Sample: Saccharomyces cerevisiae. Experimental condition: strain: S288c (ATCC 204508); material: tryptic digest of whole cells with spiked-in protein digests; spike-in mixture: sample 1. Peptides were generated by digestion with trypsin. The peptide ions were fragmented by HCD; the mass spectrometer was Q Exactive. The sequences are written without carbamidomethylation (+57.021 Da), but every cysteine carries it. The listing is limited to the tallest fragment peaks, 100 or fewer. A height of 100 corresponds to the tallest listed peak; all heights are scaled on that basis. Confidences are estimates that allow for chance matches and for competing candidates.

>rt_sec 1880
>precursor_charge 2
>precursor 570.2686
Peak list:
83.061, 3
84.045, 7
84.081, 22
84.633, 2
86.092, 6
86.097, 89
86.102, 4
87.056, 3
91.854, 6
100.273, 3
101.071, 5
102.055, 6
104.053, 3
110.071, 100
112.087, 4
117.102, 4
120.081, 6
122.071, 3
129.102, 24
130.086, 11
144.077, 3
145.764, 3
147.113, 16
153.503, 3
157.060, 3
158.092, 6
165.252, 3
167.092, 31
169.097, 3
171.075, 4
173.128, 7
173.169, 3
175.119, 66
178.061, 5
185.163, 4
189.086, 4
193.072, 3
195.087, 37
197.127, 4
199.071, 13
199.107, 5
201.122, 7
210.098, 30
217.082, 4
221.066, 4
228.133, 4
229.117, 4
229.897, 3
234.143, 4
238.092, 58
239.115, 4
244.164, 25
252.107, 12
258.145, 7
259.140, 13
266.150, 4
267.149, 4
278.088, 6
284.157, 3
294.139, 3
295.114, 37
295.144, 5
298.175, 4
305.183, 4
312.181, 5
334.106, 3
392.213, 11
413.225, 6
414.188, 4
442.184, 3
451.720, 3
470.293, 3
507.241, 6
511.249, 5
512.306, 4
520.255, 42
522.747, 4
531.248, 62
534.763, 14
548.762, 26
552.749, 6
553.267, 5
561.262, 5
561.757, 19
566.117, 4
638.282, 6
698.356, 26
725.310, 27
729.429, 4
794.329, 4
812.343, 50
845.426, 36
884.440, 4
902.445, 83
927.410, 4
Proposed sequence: [Carbamyl]-GHGFEGVTHR, 80%
Observed mass: 1138.523 Da
Annotated peaks: imm E-18 at 84.045 | imm E at 102.055 | imm H at 110.071 | imm R-17 at 112.087 | imm F at 120.081 | y1-17 at 158.092 | internal-HG-28 at 167.092 | internal-VT-28 at 173.128 | y1 at 175.119 | internal-HG at 195.087 | internal-VT at 201.122 | a2 at 210.098 | b2 at 238.092 | internal-TH at 239.115 | internal-GVT at 258.145 | b3 at 295.114 | y2 at 312.181 | y3 at 413.225 | a4 at 414.188 | b4 at 442.184 | y9-18^2 at 511.249 | y9^2 at 520.255 | parent-18^2 at 561.262 | parent-17^2 at 561.757 | y6 at 698.356 | y7 at 845.426 | y8-18 at 884.440 | y8 at 902.445